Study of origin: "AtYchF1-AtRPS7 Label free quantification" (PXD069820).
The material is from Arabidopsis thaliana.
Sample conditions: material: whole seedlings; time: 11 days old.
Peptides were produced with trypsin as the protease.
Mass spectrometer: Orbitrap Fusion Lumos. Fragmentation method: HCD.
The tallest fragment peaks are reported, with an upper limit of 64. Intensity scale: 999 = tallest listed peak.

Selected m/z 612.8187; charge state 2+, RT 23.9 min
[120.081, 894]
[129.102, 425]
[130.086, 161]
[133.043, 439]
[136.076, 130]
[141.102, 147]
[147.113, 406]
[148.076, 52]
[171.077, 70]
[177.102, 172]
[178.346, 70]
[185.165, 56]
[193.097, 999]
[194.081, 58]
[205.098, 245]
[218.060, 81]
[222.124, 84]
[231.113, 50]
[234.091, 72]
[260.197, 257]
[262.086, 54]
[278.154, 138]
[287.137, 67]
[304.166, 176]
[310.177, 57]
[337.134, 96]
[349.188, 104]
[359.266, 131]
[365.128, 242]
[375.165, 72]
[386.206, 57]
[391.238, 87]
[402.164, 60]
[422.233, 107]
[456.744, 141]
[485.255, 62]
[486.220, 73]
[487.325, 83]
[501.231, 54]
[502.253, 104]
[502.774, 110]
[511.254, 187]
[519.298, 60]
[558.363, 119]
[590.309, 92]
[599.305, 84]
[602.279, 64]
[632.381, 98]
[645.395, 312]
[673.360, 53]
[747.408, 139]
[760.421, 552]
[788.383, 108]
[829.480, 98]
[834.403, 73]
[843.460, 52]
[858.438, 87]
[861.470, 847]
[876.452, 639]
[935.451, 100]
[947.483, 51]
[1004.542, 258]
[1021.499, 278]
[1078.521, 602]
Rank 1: [+57.0215]-YKEDIQLMK
P(correct): 0.80
What each peak is: 129.102 [y1-18], 130.086 [y1-17], 136.076 [Y immonium], 147.113 [y1], 193.097 [a1], 278.154 [y2], 349.188 [b2], 391.238 [y3], 486.220 [internal-EDIQ], 502.774 [y8^2], 519.298 [y4], 632.381 [y5], 747.408 [y6], 834.403 [b6], 858.438 [y7-18], 876.452 [y7], 947.483 [b7], 1004.542 [y8], 1078.521 [b8]